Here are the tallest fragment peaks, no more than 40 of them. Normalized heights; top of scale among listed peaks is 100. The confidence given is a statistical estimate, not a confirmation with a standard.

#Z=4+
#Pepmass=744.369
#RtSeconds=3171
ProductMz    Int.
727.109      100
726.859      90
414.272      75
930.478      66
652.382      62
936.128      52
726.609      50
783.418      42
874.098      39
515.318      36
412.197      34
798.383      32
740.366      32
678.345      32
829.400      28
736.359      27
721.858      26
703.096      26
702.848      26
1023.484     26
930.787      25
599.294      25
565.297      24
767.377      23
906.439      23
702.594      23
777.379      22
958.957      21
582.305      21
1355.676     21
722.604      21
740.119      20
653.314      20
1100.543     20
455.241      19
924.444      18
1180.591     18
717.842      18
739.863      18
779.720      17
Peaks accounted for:
412.197	b4
414.272	y4
515.318	y5
565.297	y10++
582.305	b6
652.382	y6
653.314	y17+++
678.345	y12++
702.848	b14++
721.858	y13++
726.609	y27++++
726.859	y27++++ 13C
727.109	y27++++ 13C2
739.863	precursor-H2O++++
740.119	precursor-NH3++++
740.366	precursor-NH3++++ 13C
777.379	y14-NH3++
783.418	y7
798.383	y22+++
829.400	y15++
874.098	y25+++
930.478	y8
936.128	y26+++
958.957	b19++
1180.591	b12
1355.676	y12
Possible peptides: {"APWGAVGHGALYHSQSPEAQFMHTPGIK": 0.65, "APWGAVGHGALYHSQSPEAQFMHTPGLK": 0.35}
Precursor neutral mass: 2973.447 Da

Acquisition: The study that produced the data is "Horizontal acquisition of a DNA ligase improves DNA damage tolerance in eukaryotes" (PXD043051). Sample origin: Adineta vaga. Sample conditions: material: whole animal soluble protein extract. Protease: trypsin. Acquired on timsTOF Pro.